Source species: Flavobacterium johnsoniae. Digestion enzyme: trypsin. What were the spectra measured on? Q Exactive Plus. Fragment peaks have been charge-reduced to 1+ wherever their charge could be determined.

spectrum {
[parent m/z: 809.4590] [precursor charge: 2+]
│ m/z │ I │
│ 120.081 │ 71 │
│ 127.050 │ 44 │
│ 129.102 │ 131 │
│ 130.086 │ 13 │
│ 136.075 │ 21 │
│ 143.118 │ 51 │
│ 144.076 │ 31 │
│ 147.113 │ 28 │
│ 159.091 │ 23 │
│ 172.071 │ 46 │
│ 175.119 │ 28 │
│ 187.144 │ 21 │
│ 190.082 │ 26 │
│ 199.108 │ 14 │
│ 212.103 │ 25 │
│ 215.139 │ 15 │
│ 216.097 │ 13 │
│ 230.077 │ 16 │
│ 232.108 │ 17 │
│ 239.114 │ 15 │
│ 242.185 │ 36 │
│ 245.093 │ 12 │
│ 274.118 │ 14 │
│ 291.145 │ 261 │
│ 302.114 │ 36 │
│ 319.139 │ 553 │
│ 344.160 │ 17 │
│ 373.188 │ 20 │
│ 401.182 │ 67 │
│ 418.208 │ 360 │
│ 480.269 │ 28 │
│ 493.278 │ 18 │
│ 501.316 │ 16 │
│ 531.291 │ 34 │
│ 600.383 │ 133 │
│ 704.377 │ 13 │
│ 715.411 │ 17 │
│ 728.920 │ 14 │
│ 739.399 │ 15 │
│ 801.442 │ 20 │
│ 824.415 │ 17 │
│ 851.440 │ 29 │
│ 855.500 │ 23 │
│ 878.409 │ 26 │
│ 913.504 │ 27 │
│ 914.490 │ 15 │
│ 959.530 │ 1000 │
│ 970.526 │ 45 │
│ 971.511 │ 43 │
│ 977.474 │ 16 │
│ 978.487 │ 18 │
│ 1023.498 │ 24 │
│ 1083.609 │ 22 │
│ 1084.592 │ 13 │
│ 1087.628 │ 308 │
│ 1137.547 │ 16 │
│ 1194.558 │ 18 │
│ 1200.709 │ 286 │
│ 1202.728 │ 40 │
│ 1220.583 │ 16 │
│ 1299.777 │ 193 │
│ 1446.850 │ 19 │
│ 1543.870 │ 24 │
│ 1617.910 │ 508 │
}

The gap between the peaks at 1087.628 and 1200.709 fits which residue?
With a residue mass of 113.084, leucine or isoleucine (L/I) matches the gap of 113.081.

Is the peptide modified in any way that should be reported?
Modified: yes (carbamidomethylation on the N-terminus).

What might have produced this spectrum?
- [Carbamidomethyl]-NFVLKPFDVINVR	85%

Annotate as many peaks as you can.
| m/z | ion |
|---|---|
| 120.081 | immonium F |
| 144.076 | a1 |
| 172.071 | b1 |
| 175.119 | y1 |
| 242.185 | LK internal |
| 291.145 | a2 |
| 302.114 | b2-NH3 |
| 319.139 | b2 |
| 401.182 | b3-NH3 |
| 418.208 | b3 |
| 480.269 | y8²⁺ |
| 501.316 | y4 |
| 531.291 | b4 |
| 600.383 | y5 |
| 715.411 | y6 |
| 959.530 | y8 |
| 1087.628 | y9 |
| 1200.709 | y10 |
| 1299.777 | y11 |
| 1446.850 | y12 |
| 1617.910 | precursor |

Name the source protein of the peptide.
Polysaccharide export protein (Fjoh_0353, A5FN31), residues 568 to 580.

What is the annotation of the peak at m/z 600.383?
Ion y5 is the peak at m/z 600.383: the last 5 residues (VINVR), charge 1+.

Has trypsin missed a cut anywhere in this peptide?
No missed cleavages.

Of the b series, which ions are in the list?
b1, b2, b3 and b4.